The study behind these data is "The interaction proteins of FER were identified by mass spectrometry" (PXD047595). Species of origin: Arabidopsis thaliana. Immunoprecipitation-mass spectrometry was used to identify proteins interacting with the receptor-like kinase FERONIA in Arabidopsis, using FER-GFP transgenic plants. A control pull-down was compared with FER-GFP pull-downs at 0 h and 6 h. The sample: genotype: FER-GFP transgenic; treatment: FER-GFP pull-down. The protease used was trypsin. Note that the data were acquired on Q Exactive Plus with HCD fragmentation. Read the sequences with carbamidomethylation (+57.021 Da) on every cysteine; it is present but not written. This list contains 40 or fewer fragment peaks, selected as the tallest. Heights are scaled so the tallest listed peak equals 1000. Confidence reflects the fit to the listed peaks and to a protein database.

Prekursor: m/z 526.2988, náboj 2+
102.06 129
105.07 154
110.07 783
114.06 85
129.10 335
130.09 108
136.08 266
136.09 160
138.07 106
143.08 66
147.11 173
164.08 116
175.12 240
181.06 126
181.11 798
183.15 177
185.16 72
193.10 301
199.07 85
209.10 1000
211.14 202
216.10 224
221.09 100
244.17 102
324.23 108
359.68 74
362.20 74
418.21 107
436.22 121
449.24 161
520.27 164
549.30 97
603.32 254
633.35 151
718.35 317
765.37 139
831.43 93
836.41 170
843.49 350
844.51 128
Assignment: HAPIIASGSAK, very strong, 99%
Molecular formula: C46H78N14O14 | Calculated mass: 1050.5822 Da | Error: +0.8 ppm | Observed mass: 1050.583 Da | Residues the ladder does not order: H1-A2, P3-I4, G8-A10
Fragment assignments:
* 147.11 = y1 +K
* 362.20 = y4 +GSA
* 449.24 = y5 +S
* 520.27 = y6 +A
* 633.35 = y7 +I
* 843.49 = y9 +PI
* 209.10 = b2 +HA
* 129.10 = y1-H2O
* 130.09 = y1-NH3
* 181.11 = a2
* 183.15 = internal PI-CO
* 211.14 = internal PI
* 216.10 = internal ASG
* 324.23 = internal PII
* 110.07 = immonium H